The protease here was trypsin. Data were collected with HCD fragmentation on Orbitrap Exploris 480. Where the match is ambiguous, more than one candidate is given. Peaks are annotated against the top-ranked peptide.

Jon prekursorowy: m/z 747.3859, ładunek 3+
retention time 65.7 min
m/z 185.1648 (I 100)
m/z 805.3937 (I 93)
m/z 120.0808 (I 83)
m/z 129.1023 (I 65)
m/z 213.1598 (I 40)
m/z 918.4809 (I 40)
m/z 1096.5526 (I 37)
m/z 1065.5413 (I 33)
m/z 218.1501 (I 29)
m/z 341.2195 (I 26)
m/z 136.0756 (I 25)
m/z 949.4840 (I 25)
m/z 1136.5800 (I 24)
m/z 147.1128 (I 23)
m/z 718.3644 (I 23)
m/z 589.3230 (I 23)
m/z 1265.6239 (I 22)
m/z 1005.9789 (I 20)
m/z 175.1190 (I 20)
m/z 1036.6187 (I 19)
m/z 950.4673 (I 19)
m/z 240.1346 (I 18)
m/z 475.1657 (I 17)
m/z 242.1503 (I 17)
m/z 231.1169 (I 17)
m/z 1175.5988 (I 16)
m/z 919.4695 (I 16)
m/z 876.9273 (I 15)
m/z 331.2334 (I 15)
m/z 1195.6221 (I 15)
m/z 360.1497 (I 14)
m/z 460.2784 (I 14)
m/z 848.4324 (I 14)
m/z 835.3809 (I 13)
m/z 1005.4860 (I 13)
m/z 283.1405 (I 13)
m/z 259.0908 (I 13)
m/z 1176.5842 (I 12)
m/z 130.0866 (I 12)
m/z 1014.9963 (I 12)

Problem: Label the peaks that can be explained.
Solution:
y1: 147.1128
y2: 218.1501
y3: 331.2334
y4: 460.2784
y7: 805.3937
y8: 918.4809
y9: 1065.5413
y10: 1136.5800
y11: 1265.6239
y15²⁺: 876.9273
y16²⁺: 950.4673
b2: 213.1598
b3: 341.2195
b5: 589.3230
b6: 718.3644
b10: 1175.5988
y1-H2O: 129.1023
y1-NH3: 130.0866
y17-H2O²⁺: 1005.4860
y17-NH3²⁺: 1005.9789
a2: 185.1648
int. LQ: 242.1503
int. EE: 259.0908
int. SEEE: 475.1657
immonium F: 120.0808

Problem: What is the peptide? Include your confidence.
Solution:
  VLQFTEEKEAFISEEEIAK	0.99

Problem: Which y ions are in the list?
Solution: y1, y2, y3, y4, y7, y8, y9, y10, y11, y15 and y16.

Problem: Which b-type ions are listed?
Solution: b2, b3, b5, b6 and b10.

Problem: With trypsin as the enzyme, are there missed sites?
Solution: Missed cleavages: 1; C-terminal to K8.

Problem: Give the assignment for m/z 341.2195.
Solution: The signal at m/z 341.2195 is annotated b3: the first 3 residues (VLQ), charge 1+.